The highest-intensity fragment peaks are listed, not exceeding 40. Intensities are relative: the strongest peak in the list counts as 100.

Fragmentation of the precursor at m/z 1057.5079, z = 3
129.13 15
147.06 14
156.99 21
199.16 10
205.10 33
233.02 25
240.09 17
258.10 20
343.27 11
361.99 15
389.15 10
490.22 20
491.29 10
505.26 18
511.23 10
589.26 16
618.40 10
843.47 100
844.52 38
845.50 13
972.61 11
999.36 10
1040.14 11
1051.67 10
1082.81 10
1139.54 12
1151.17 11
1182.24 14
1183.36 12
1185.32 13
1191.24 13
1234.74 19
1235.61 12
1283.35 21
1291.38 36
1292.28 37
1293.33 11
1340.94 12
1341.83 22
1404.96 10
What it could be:
- TMEQVNSCTALQHLDLSDNNIPQIGDVSK (90%)
Modifications: none
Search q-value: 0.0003
Order not fixed by the main ion series: T1-M2, T9-I21, P22-Q23, G25-S28
Fragment ions: 129.13 y1-18 | 147.06 y1 | 205.10 a2 | 233.02 b2 | 361.99 b3 | 490.22 b4 | 505.26 y5 | 589.26 b5 | 618.40 y6 | 843.47 y8 | 844.52 y8 M+1 | 1051.67 prec-18(3+) | 1139.54 y21(2+) | 1182.24 y22-18(2+) | 1191.24 y22(2+) | 1234.74 y23(2+) | 1291.38 y24(2+)

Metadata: The material is from Mus musculus. Enzyme used for proteolysis: trypsin. Spectra were recorded on Orbitrap Fusion using HCD fragmentation. Fragments were measured at unit resolution, so match them within 0.5 m/z.